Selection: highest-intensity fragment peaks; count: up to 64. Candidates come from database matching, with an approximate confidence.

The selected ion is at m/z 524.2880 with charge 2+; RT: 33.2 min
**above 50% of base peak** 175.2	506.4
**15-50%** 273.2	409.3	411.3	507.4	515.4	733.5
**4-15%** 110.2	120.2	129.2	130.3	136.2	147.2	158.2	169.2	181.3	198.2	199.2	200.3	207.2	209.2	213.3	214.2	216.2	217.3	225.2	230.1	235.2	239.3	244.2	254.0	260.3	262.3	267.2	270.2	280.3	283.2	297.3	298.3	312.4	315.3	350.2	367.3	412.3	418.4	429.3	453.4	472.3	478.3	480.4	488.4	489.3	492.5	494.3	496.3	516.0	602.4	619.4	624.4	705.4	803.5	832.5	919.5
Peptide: QSVNLPPHR
Match confidence: confident, 99%
Chemical formula: C45H74N16O13 | Calculated monoisotopic mass: 1046.5621 Da | Explained intensity: 59% | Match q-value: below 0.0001 | Precursor neutral mass: 1046.561 Da
Marked peaks:
imm. H	110.2
y1-NH3	158.2
y1	175.2
b2-H2O	198.2
b2	216.2
y4++	254.0
b3-H2O	297.3
b3-NH3	298.3
y2	312.4
b3	315.3
y6++	367.3
y3	409.3
b4-H2O	411.3
b4	429.3
y4-H2O	488.4
y4-NH3	489.3
y4	506.4
y4 iso1	507.4
parent-H2O++	515.4
y5-NH3	602.4
y5	619.4
y6	733.5
y7	832.5
y8	919.5

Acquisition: Sample species: Salmonella phage SPN3US. Conditions of this sample: material: cells; medium: M9CA medium with glucose. Digested with trypsin. These spectra were measured on Orbitrap Fusion Lumos. The fragment scans are low resolution (about ±0.5 m/z).